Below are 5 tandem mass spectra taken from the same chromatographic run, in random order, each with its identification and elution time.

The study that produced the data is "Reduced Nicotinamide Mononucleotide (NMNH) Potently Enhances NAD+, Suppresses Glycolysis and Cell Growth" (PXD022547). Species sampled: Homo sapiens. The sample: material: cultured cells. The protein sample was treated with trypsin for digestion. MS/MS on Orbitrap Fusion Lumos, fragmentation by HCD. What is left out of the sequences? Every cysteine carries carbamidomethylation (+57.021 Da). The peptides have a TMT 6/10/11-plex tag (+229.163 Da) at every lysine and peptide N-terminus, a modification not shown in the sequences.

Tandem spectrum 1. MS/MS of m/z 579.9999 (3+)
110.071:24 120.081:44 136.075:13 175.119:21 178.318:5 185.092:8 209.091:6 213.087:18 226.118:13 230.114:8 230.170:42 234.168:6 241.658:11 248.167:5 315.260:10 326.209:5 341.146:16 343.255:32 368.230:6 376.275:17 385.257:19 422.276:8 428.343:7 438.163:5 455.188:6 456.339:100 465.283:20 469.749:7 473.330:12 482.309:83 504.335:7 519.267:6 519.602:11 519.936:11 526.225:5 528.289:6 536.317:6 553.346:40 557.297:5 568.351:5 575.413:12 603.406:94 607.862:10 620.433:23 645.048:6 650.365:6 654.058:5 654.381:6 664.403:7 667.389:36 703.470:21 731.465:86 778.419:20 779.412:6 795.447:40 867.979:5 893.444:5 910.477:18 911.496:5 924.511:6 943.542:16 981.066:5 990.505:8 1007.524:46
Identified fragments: 120.081 [imm. F], 175.119 [y1], 185.092 [PD-28 internal], 213.087 [PD internal], 226.118 [QP internal], 230.170 [tag ion], 241.658 [y4(2+)], 315.260 [a1], 341.146 [QPD internal], 343.255 [b1], 368.230 [y3-17], 385.257 [y3], 428.343 [a2], 455.188 [PDQN internal], 456.339 [b2], 465.283 [y4-17], 482.309 [y4], 526.225 [PDQNA internal], 536.317 [y5-17], 553.346 [y5], 575.413 [a3], 603.406 [b3], 650.365 [y6-17], 667.389 [y6], 703.470 [a4], 731.465 [b4], 778.419 [y7-17], 795.447 [y7], 893.444 [y8-17], 910.477 [y8], 943.542 [b6], 990.505 [y9-17], 1007.524 [y9]
Candidates:
* LLFQPDQNAPPIR [0.99]
Recorded at 68.1 min

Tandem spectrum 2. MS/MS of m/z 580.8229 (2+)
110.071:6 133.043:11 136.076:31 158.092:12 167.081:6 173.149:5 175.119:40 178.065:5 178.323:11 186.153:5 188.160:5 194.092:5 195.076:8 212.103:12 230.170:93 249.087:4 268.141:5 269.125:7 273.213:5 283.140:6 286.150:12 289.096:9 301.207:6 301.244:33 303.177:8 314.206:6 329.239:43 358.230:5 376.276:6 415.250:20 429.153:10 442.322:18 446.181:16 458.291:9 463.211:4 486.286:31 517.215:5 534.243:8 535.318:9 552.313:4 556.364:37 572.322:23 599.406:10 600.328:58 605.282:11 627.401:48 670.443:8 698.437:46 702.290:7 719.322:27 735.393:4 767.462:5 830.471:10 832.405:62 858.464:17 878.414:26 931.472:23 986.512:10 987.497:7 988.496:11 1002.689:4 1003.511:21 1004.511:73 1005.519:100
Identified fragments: 133.043 [imm. C(cam)], 158.092 [y1-17], 175.119 [y1], 230.170 [tag ion], 286.150 [y2-17], 289.096 [CQ internal], 301.244 [a1], 303.177 [y2], 329.239 [b1], 442.322 [b2], 446.181 [y3-17], 463.211 [y3], 517.215 [y4-17], 534.243 [y4], 556.364 [b3], 599.406 [a4], 605.282 [y5], 627.401 [b4], 670.443 [a5], 698.437 [b5], 702.290 [y6-17], 719.322 [y6], 830.471 [a6], 832.405 [y7], 858.464 [b6]
Candidates:
* VLNAACQR [0.99]
Recorded at 28.5 min

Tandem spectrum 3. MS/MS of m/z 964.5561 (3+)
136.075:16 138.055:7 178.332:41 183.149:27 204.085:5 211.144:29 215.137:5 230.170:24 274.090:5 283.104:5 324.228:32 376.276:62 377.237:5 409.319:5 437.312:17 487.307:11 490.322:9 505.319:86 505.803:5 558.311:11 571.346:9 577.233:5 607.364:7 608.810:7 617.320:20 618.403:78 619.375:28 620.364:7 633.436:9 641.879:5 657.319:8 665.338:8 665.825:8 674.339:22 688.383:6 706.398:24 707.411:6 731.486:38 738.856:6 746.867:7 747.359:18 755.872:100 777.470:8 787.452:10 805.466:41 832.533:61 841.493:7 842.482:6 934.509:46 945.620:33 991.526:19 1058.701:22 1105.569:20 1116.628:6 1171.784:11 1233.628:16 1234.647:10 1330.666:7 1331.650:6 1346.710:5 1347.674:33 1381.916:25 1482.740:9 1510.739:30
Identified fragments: 136.075 [imm. Y], 183.149 [PL-28 internal], 211.144 [PL internal], 215.137 [LT internal], 230.170 [tag ion], 324.228 [PLL internal], 376.276 [y1], 377.237 [b1], 437.312 [PLLL internal], 487.307 [y2-18], 490.322 [b2], 505.319 [y2], 618.403 [y3], 688.383 [b4-18], 706.398 [b4], 731.486 [y4], 777.470 [a5], 787.452 [b5-18], 805.466 [b5], 832.533 [y5], 934.509 [b6], 945.620 [y6], 991.526 [b7], 1058.701 [y7], 1105.569 [b8], 1171.784 [y8], 1233.628 [b9], 1347.674 [b10], 1381.916 [y10], 1482.740 [a11], 1510.739 [b11]
Candidates:
* FLESVEGNQNYPLLLLTLLEK [0.99]
Recorded at 109.2 min

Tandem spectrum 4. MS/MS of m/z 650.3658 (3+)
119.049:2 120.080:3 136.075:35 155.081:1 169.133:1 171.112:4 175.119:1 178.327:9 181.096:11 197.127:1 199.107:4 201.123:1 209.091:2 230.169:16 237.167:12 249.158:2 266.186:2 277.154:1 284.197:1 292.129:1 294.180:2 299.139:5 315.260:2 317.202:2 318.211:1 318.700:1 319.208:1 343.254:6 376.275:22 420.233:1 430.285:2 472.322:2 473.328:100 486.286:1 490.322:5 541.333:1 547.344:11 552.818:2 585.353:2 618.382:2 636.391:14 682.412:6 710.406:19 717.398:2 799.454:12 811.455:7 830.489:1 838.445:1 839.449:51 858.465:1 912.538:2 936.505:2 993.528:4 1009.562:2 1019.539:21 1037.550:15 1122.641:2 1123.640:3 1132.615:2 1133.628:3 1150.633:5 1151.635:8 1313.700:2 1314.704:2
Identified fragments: 120.080 [imm. F], 136.075 [imm. Y], 171.112 [PT-28 internal], 181.096 [PT-18 internal], 199.107 [PT internal], 230.169 [tag ion], 237.167 [y2(2+)], 249.158 [IY-28 internal], 277.154 [IY internal], 315.260 [a1], 318.700 [y3(2+)], 343.254 [b1], 376.275 [y1], 473.328 [y2], 490.322 [b2], 547.344 [b3], 618.382 [y3-18], 636.391 [y3], 682.412 [a4], 710.406 [b4], 799.454 [y4], 811.455 [a5], 839.449 [b5], 912.538 [y5], 936.505 [b6], 1019.539 [b7-18], 1037.550 [b7], 1122.641 [a8], 1123.640 [a8 M+1], 1132.615 [b8-18], 1150.633 [b8], 1313.700 [b9], 1314.704 [b9 M+1]
Candidates:
* LFGYEPTIYYPK [0.99]
Recorded at 84.0 min

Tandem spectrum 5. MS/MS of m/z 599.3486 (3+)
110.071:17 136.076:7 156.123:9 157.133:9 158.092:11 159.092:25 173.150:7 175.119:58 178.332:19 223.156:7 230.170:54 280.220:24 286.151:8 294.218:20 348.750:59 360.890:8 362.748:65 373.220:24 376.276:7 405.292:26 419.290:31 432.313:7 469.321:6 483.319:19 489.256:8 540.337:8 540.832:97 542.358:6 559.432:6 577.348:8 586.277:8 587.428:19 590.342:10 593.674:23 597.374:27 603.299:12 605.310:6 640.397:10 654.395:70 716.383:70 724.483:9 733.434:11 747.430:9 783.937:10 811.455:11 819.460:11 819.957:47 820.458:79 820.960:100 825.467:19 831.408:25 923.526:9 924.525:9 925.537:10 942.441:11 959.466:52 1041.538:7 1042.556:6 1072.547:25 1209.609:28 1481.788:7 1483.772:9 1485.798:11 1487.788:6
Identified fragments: 110.071 [imm. H], 158.092 [y1-17], 159.092 [imm. W], 175.119 [y1], 230.170 [tag ion], 286.151 [y2-17], 294.218 [b1(2+)], 362.748 [b2(2+)], 419.290 [b3(2+)], 483.319 [b4(2+)], 489.256 [y3], 540.832 [b5(2+)], 559.432 [a1], 586.277 [y4-17], 587.428 [b1], 593.674 [parent-17(3+)], 597.374 [b6(2+)], 603.299 [y4], 605.310 [y9(2+)], 654.395 [b7(2+)], 716.383 [y5], 724.483 [b2], 747.430 [b8(2+)], 811.455 [b9(2+)], 831.408 [y6], 942.441 [y7-17], 959.466 [y7], 1072.547 [y8], 1209.609 [y9]
Candidates:
* KHIQDLNWQR [0.99]
Recorded at 33.9 min